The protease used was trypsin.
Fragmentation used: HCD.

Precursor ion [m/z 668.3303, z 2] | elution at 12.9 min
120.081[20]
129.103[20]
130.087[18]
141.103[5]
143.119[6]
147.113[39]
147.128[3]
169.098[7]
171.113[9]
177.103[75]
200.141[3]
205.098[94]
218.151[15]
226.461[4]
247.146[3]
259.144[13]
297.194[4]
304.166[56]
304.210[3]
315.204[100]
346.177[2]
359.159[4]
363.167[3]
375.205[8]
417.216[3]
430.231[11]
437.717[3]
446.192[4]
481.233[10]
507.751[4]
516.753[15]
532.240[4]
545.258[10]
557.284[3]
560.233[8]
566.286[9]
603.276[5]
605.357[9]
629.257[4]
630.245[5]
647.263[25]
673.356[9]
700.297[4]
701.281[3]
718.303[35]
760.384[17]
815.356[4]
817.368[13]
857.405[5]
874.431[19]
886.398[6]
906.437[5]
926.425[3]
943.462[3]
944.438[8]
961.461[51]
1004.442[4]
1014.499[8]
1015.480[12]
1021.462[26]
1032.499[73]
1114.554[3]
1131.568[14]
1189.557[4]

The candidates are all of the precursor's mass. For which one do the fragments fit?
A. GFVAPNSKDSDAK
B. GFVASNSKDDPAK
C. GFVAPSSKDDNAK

B - GFVASNSKDDPAK. Matched ions (b and y): 12 for A, 21 for B and 12 for C.

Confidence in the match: 99%
Interpreted peaks: 120.081 is immonium F; 129.103 is y1-H2O; 130.087 is y1-NH3; 141.103 is int PA-CO; 143.119 is int VA-CO; 147.113 is y1; 169.098 is int PA; 171.113 is int VA; 177.103 is a2; 200.141 is y2-H2O; 205.098 is b2; 218.151 is y2; 247.146 is int FV; 297.194 is y3-H2O; 304.166 is b3; 315.204 is y3; 359.159 is int KDD; 375.205 is b4; 430.231 is y4; 437.717 is y8^2; 446.192 is int SKDD; 481.233 is y9^2; 507.751 is y10-H2O^2; 516.753 is y10^2; 545.258 is y5; 557.284 is y11-H2O^2; 566.286 is y11^2; 673.356 is y6; 760.384 is y7; 857.405 is y8-NH3; 874.431 is y8; 906.437 is b9; 944.438 is y9-NH3; 961.461 is y9; 1004.442 is b10-NH3; 1015.480 is y10-NH3; 1021.462 is b10; 1032.499 is y10; 1131.568 is y11; 1189.557 is b12